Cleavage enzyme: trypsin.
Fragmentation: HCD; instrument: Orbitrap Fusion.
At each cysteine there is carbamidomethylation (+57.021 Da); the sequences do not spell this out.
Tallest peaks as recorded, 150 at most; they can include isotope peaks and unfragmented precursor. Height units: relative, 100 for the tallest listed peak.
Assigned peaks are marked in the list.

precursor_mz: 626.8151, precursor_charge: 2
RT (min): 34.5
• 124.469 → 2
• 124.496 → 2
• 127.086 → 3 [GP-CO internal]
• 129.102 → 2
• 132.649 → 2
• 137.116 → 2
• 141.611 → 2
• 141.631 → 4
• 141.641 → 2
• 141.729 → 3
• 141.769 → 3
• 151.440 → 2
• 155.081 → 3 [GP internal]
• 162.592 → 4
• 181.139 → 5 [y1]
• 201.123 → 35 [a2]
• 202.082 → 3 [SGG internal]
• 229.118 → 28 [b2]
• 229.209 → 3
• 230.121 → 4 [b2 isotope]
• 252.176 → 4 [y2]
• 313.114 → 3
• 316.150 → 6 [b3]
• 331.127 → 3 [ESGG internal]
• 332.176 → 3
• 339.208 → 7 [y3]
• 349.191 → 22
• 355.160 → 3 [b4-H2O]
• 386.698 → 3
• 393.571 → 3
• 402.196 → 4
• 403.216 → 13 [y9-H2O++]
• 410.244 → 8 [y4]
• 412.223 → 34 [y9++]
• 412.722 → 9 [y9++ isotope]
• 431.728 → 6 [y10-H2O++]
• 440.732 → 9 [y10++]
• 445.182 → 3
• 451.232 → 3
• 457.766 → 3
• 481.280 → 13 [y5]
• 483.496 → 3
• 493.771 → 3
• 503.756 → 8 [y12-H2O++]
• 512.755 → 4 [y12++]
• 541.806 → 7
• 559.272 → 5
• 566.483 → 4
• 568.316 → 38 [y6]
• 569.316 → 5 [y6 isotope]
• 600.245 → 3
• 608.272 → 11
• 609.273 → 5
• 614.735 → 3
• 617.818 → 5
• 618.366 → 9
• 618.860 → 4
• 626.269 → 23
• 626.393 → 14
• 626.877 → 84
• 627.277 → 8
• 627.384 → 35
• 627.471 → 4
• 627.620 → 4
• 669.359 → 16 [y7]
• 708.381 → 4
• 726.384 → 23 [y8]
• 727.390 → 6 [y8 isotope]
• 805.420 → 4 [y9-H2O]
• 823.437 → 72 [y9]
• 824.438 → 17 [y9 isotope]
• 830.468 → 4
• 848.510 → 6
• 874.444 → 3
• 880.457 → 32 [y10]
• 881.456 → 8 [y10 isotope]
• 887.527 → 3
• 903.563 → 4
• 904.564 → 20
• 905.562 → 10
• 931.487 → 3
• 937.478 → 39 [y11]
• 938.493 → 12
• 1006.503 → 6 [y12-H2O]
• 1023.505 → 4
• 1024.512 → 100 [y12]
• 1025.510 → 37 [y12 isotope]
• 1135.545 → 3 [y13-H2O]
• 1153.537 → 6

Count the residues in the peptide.
Number of residues: 14.

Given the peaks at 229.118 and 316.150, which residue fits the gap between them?
A gap of 87.032 fits serine (S), residue mass 87.032.

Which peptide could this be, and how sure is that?
VESGGPGTSAASAR[Label:13C(6)], almost certain